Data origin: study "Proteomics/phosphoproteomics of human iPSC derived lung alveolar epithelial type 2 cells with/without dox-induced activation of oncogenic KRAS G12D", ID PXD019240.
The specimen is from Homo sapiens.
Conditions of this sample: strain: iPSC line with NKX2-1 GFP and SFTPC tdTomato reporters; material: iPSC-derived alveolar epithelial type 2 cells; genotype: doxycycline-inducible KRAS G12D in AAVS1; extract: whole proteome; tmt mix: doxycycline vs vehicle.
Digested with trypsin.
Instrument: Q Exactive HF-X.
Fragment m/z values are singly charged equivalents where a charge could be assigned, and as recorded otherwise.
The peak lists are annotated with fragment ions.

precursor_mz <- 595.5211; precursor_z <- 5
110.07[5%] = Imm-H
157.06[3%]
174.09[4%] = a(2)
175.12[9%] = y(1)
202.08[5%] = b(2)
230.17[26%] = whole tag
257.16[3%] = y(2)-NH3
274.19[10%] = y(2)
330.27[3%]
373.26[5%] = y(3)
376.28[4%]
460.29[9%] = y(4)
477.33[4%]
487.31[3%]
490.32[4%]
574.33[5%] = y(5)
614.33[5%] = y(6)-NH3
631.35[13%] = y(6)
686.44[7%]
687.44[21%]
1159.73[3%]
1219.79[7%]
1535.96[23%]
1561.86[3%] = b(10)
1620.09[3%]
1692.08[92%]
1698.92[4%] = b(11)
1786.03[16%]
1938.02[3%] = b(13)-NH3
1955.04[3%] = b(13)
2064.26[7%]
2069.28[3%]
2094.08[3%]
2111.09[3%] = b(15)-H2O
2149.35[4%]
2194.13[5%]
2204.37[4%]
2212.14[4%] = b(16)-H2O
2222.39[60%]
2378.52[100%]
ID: NSEK(tmt)SNSLDK(tmt)HQQSSTLGNSVVR
Match probability: 90%
Mods: a TMT 6/10/11-plex tag on K4 and a TMT 6/10/11-plex tag on K10; Formula: C117[13C]8H211N37[15N]2O44; Calculated monoisotopic mass: 2972.5681 Da; Backbone bonds with an ion: 10 of 22; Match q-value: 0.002; Protein match: Dedicator of cytokinesis protein 9 (DOCK9, Q9BZ29); Location: 1269-1291; Species: Homo sapiens; Neutral mass: 2972.569 Da; Order not shown by the fragments: N1-S2, E3-K10, S14-L17